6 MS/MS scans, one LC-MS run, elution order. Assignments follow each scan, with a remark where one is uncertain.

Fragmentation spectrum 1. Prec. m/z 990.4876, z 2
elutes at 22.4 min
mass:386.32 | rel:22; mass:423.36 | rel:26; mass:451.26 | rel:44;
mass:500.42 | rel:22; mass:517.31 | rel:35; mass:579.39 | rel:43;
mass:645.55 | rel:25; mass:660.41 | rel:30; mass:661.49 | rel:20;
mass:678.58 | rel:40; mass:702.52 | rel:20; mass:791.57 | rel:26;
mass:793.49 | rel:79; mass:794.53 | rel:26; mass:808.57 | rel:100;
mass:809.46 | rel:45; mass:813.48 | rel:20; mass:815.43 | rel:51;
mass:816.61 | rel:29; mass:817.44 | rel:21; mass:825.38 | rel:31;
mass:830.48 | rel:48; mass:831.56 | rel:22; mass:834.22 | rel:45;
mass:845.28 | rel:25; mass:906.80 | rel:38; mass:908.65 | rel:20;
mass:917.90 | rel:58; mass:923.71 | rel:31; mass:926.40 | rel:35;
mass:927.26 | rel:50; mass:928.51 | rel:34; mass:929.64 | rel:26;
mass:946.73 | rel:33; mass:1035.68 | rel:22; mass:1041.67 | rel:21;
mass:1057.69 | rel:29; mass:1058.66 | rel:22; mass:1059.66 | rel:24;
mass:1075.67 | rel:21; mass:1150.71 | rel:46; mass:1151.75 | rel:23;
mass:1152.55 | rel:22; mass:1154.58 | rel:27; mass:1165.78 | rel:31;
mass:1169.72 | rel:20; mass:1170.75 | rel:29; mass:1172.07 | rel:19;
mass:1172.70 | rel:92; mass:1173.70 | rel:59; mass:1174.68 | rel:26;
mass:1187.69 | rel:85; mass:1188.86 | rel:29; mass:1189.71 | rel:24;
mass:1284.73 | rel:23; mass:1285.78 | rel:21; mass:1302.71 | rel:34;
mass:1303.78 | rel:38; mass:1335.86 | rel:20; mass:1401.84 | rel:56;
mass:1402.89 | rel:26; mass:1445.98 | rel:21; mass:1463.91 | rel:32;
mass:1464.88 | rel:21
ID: ALEHKVDLEDYKNQQK plus a sodium ion in place of a proton (+21.982 Da), site not determined - 0.90
Interpreted peaks:
y4	517.31
y5 +K	645.55
y6 +Y	808.57
y7 +D	923.71
y9 +LE(na)	1187.69
y10 +D	1302.71
y11 +V	1401.84
y13(2+) +HK	834.22
b4	451.26
b5 +K	579.39
b6 +V	678.58
b7 +D	793.49
b8 +L	906.80
b9 +E(na)	1057.69
b10 +D	1172.70
b11 +Y	1335.86
b12 +K	1463.91
y3-17	386.32
y4-17	500.42
y6-17	791.57
y9-18	1169.72
y9-17	1170.75
y10-18	1284.73
b6-18	660.41
b10-18	1154.58
a4	423.36
b7 isotope	794.53
y6 isotope	809.46
b9 isotope	1058.66
b10 isotope	1173.70
y9 isotope	1188.86
y10-18 isotope	1285.78
y11 isotope	1402.89
b12 isotope	1464.88

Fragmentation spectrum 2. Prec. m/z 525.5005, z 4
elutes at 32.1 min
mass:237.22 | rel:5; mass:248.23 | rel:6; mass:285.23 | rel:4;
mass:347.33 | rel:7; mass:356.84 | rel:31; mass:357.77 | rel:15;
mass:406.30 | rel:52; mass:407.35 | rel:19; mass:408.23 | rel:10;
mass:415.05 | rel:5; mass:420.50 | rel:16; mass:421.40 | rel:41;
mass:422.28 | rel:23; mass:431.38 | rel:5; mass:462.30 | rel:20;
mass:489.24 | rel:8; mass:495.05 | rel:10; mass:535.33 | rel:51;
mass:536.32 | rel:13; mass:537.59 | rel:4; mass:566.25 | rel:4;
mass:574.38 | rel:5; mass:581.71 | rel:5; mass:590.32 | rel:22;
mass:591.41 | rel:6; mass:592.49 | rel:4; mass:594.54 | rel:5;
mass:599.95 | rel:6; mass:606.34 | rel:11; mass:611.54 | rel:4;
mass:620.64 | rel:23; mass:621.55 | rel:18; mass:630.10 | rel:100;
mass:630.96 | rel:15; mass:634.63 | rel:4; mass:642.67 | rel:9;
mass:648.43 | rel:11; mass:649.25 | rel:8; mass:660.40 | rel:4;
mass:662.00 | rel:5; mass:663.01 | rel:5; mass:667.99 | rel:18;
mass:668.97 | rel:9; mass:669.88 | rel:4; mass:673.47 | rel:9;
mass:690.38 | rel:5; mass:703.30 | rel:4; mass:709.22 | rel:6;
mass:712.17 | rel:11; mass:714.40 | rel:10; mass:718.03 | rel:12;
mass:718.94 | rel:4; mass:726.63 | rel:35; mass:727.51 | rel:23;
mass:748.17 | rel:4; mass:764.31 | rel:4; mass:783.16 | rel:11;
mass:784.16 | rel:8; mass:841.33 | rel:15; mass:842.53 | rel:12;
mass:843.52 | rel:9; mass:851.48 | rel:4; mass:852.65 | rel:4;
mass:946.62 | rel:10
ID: ISYNPDEPSKPSNIESATK and a sodium ion in place of a proton (+21.982 Da), position not fixed by the fragments - 0.90
Interpreted peaks:
y2 +TK	248.23
y4 +SA	406.30
y5 +E	535.33
y6 +I	648.43
y9 +PSN	946.62
y12(2+) +PSK	630.10
y12(3+)	420.50
b6(2+)	356.84
b7 +E	841.33
b7(2+)	421.40
b13(2+)	726.63
b14(2+) +I	783.16
y4 isotope	407.35
y5 isotope	536.32

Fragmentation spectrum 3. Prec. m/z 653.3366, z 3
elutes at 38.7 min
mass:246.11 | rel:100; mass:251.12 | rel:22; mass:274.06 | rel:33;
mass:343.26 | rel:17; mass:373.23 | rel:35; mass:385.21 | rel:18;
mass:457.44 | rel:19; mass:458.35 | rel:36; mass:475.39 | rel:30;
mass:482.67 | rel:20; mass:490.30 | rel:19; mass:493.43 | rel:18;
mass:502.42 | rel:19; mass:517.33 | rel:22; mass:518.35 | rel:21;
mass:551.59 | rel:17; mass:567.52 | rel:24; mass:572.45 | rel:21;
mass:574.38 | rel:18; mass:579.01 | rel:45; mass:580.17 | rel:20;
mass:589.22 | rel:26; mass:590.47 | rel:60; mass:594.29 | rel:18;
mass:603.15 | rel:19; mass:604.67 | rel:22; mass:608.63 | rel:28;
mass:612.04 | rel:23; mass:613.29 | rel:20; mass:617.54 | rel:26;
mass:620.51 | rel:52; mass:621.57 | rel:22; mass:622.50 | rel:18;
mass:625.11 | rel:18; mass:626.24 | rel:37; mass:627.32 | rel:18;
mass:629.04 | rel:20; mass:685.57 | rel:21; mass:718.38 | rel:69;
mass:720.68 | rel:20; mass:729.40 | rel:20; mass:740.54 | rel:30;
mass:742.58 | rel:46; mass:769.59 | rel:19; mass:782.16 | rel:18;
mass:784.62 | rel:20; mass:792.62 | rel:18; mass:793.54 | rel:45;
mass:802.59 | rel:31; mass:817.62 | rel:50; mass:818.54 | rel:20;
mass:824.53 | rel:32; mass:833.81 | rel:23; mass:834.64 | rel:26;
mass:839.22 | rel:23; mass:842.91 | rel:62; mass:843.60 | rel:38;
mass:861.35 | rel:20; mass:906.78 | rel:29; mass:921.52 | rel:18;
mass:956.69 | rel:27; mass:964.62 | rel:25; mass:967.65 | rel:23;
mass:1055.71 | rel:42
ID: C(cam)LVEKGDVAFVKDQTVK + a sodium ion in place of a proton (+21.982 Da) (site open) - 0.90
Interpreted peaks:
y4	475.39
y5 +D	590.47
y6 +K	718.38
y7 +V	817.62
y8 +F	964.62
y14(2+)	793.54
y15(2+) +V	842.91
b2 +C(cam)L	274.06
b3 +V	373.23
b7	824.53
b13(2+)	742.58
b16(2+) +QTV	906.78
b11-18(2+)	612.04
y2 or a2	246.11
y7 isotope	818.54

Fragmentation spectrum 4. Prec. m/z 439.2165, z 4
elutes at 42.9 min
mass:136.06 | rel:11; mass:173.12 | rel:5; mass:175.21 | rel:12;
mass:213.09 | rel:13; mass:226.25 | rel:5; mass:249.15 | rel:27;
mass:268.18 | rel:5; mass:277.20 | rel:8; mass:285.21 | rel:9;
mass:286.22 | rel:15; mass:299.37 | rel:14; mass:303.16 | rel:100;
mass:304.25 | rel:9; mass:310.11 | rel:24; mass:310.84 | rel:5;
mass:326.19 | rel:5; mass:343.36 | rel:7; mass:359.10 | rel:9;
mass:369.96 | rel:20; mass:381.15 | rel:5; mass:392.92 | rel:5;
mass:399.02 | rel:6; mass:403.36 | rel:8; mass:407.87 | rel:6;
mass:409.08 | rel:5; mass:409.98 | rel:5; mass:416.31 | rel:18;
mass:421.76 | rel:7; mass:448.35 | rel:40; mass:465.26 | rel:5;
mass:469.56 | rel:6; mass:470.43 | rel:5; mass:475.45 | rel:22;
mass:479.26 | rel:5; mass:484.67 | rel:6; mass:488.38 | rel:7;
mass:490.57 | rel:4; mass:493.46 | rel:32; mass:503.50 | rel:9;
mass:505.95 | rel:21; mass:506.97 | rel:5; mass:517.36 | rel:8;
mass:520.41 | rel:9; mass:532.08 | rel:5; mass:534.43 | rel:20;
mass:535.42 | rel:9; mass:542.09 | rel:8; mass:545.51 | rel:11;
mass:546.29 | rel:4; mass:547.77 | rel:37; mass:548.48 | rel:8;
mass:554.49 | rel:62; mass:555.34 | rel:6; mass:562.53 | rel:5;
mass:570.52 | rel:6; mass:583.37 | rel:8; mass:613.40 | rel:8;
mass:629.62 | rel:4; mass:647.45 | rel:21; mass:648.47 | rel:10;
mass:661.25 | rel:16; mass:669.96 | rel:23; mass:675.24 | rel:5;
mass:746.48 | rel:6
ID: LYKELPDPQESIQR + a calcium ion in place of two protons (+37.947 Da) (site open) - 0.90
Interpreted peaks:
y1 +R	175.21
y2 +Q	303.16
y3 +I	416.31
y4 +S	503.50
y7(2+) +PQE(ca)	448.35
y8(2+) +D	505.95
y9(2+) +P	554.49
y12(3+) +KEL	493.46
y13(3+) +Y	547.77
b2 +LY	277.20
b4 +KE	534.43
b5 +L	647.45
b11(2+)	669.96
y2-18	285.21
y2-17	286.22
b4-17	517.36
a2	249.15
Y immonium	136.06
b4 isotope	535.42
b5 isotope	648.47

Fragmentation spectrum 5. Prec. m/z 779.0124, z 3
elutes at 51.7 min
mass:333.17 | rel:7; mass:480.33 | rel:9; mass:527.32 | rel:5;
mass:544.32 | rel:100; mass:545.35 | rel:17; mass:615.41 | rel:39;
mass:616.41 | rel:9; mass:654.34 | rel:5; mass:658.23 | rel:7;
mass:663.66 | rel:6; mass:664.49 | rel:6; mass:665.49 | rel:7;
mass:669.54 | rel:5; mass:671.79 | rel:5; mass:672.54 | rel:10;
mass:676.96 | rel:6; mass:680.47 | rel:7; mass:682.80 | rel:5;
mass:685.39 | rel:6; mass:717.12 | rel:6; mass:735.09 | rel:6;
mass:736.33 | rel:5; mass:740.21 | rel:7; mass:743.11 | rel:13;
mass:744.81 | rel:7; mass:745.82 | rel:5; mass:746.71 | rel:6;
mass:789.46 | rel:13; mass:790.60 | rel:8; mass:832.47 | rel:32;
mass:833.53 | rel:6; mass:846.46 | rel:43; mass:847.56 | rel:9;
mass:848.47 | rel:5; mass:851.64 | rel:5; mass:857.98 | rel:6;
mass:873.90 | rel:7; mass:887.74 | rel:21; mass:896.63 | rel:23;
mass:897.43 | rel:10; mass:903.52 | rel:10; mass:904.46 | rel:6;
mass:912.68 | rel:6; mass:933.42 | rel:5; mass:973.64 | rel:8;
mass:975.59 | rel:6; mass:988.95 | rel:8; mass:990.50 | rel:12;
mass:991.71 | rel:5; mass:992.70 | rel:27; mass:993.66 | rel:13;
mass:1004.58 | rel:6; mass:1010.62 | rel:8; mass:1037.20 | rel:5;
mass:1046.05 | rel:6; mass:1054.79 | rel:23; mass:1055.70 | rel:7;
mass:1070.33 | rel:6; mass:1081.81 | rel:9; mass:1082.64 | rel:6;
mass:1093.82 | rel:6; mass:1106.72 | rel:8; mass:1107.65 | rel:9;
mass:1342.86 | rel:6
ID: INNC(cam)K(me)FDEYFSAGC(cam)APGSQR - 0.15; or INNC(cam)KFDE(me)YFSAGC(cam)APGSQR - 0.15; or INNC(cam)KFD(me)EYFSAGC(cam)APGSQR - 0.10
Localization is not certain.
Interpreted peaks under the best match:
y5	544.32
y6 +A	615.41
y8 +GC(cam)	832.47
y9 +A	903.52
y10 +S	990.50
y15(2+)	846.46
y18(2+) +NC(cam)K(me)	1054.79
b11(2+)	717.12
b15(2+)	896.63
b17(2+) +PG	973.64
y5-17	527.32
y5 isotope	545.35
y8 isotope	833.53
y9 isotope	904.46

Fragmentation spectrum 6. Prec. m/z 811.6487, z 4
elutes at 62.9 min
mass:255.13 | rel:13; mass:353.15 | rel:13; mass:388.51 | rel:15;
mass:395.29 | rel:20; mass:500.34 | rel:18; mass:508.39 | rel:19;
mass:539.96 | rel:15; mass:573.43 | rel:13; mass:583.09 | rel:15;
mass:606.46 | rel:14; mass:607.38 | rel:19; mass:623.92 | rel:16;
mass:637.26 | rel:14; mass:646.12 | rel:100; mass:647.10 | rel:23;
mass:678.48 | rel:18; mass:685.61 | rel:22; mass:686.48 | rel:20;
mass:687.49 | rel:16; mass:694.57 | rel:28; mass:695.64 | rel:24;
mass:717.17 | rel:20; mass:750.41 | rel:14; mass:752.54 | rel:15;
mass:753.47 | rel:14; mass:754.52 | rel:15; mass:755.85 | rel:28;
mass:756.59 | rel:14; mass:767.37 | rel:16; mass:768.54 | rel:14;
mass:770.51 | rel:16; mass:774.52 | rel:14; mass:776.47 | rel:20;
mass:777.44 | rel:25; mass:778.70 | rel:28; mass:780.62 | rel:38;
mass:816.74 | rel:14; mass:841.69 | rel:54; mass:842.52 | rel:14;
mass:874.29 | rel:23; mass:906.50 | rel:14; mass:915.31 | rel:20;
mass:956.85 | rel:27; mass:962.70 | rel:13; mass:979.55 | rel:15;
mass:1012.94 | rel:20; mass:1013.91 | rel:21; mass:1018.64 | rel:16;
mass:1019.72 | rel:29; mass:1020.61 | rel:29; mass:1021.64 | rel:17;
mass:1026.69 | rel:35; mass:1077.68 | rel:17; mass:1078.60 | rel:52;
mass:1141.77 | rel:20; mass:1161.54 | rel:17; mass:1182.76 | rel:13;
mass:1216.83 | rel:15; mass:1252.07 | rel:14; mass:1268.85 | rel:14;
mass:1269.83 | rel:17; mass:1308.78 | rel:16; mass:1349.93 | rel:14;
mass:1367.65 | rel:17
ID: none found

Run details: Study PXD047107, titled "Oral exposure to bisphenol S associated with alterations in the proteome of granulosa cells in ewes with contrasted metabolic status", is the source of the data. The sample derives from Ovis aries. Proteins were cut into peptides with trypsin. The spectra were recorded on LTQ Orbitrap Velos. Fragment m/z values are accurate only to about 0.5.